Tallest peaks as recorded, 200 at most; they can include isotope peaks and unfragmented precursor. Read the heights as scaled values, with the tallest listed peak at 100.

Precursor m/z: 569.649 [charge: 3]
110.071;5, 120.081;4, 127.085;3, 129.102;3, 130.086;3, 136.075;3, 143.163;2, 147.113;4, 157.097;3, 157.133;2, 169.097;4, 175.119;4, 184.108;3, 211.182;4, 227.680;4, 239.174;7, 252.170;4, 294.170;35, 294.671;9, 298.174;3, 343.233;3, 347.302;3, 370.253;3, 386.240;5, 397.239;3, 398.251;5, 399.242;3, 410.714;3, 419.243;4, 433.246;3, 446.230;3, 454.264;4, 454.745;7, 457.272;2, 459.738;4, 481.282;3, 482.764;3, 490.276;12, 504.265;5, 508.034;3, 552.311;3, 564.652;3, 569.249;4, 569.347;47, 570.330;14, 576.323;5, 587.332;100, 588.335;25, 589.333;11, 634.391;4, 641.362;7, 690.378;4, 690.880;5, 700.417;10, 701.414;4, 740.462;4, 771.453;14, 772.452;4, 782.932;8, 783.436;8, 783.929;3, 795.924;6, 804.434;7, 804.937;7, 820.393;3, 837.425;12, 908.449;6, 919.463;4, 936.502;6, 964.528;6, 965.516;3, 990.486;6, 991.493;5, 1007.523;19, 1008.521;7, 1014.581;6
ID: VGK[Carbamyl]VEHGSVALPAIMR (0.90)
Formula: C74H127N23O21S | Explained intensity: 61% | Bond coverage: 12 of 15 | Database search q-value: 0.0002 | Protein match: Talin-1 (TLN1, Q9Y490) | Location: 439-454 | Organism: Homo sapiens | Measured neutral mass: 1705.925 Da
Identified fragments: Imm-H 110.071, a2 129.102, b2 157.097, int(PA) 169.097, y1 175.119, y5^2+ 294.170, y5^2+ iso1 294.671, y3 419.243, b9-H2O^2+ 459.738, y4 490.276, b10^2+ 504.265, y11^2+ 576.323, y5 587.332, y5 iso1 588.335, y5 iso2 589.333, y13^2+ 690.378, y13^2+ iso1 690.880, y6 700.417, y7 771.453, y7 iso1 772.452, y15-NH3^2+ 795.924, y15^2+ 804.434, y15^2+ iso1 804.937, b8-NH3 820.393, b8 837.425, b9-NH3 919.463, b9 936.502, b10-NH3 990.486, b10-NH3 iso1 991.493, b10 1007.523, b10 iso1 1008.521, y10 1014.581

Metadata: organism=Homo sapiens. Conditions of this sample: material: colon biopsy tissue; clinical group: severe ulcerative colitis; treatment: none (no infliximab history). Cleaved with trypsin. The instrument in this experiment was Orbitrap Exploris 480; ions were fragmented by HCD.